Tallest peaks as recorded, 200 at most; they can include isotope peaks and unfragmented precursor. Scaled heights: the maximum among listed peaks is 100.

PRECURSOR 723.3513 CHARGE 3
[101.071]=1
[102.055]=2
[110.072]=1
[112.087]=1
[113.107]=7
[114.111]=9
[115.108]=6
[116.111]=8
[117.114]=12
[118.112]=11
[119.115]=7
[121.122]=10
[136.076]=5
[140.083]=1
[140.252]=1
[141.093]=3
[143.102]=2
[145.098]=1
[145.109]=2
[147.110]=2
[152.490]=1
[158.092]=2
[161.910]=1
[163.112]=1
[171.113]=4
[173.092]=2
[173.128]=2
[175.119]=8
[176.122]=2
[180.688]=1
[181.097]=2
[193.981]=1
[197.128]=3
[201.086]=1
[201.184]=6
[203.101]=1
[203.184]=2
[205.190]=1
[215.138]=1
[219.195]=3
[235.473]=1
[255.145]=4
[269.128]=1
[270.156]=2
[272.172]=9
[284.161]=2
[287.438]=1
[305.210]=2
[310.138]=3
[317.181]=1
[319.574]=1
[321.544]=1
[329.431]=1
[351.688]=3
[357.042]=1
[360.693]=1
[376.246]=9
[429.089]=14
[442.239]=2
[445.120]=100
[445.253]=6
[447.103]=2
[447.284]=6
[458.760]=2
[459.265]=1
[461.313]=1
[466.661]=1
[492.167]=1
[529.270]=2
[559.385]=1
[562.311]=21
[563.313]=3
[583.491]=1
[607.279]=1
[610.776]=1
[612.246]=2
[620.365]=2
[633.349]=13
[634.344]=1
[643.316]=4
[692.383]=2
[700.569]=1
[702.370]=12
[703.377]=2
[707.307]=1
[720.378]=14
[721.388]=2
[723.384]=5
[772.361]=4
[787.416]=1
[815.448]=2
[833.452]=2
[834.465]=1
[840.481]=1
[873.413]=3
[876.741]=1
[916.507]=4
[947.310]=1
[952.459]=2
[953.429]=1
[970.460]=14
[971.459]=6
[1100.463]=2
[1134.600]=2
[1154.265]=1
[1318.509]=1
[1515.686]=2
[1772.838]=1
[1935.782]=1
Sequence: [iTRAQ8plex]-AADASLTAEPTENSSM[Oxidation]PR
Conf.: confident
Other possibilities: nothing close
Modified residues: an iTRAQ 8-plex tag on the N-terminus and oxidation on M16; Elemental formula: C81[13C]7H146N25[15N]O35S; Calculated monoisotopic mass: 2167.0370 Da; Precursor error: -2.3 ppm; Intensity explained: 50%; Backbone bonds with an ion: 10 of 17; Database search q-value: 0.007; Precursor neutral mass: 2167.032 Da; Order not fixed by the main ion series: T7-E9, P10-E12, N13-M16
Assigned peaks:
imm. E 102.06
imm. R-17 112.09
reporter ion 113.11
reporter ion 114.11
reporter ion 115.11
reporter ion 116.11
reporter ion 117.11
reporter ion 118.11
reporter ion 119.12
reporter ion 121.12
y1-17 158.09
y1 175.12
y1 M+1 176.12
y2-17 255.15
y2 272.17
cleaved tag 305.21
b1 376.25
y4-64 442.24
b2 447.28
y5-64 529.27
b3 562.31
b3 M+1 563.31
b4 633.35
b4 M+1 634.34
y6-64 643.32
a5 692.38
b5-18 702.37
b5-18 M+1 703.38
y6 707.31
b5 720.38
b5 M+1 721.39
y7-64 772.36
b6-18 815.45
b6 833.45
b6 M+1 834.47
y8-64 873.41
b7-18 916.51
y9-64 970.46
y9-64 M+1 971.46
b9 1134.60

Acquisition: The sample is from Rattus rattus. Experimental condition: material: INS-1E insulinoma cells; strain: INS-1E. The protease here was trypsin. For these measurements the instrument was LTQ Orbitrap Velos and fragmentation was done by HCD.